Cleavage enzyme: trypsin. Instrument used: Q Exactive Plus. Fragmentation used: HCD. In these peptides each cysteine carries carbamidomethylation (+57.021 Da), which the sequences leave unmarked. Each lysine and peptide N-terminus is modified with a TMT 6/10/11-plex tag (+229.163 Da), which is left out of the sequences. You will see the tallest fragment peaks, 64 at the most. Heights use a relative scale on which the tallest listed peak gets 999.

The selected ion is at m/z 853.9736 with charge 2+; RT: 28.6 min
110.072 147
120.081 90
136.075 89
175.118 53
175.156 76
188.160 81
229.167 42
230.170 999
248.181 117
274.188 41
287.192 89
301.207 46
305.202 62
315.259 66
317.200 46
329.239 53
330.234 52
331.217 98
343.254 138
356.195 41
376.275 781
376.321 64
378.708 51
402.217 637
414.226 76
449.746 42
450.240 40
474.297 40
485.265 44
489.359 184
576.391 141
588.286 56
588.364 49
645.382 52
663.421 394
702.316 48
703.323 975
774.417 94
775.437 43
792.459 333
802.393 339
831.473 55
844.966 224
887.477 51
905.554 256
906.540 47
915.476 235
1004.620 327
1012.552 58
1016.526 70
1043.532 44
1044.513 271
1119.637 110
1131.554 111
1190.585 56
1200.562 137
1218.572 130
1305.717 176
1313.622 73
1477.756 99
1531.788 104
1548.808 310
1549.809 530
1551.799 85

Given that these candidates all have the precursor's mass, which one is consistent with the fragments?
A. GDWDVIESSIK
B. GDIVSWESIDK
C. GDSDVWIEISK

A = GDWDVIESSIK. The b and y ion matches total 17 for A, 6 for B and 6 for C.

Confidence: 0.99
Peak labels: 230.17: cleaved tag; 287.19: b1; 376.28: y1; 402.22: b2; 489.36: y2; 576.39: y3; 663.42: y4; 703.32: b4; 775.44: y5-NH3; 792.46: y5; 802.39: b5; 844.97: precursor-H2O++; 887.48: a6; 905.55: y6; 915.48: b6; 1004.62: y7; 1016.53: a7; 1044.51: b7; 1119.64: y8; 1131.55: b8; 1190.59: a9; 1200.56: b9-H2O; 1218.57: b9; 1305.72: y9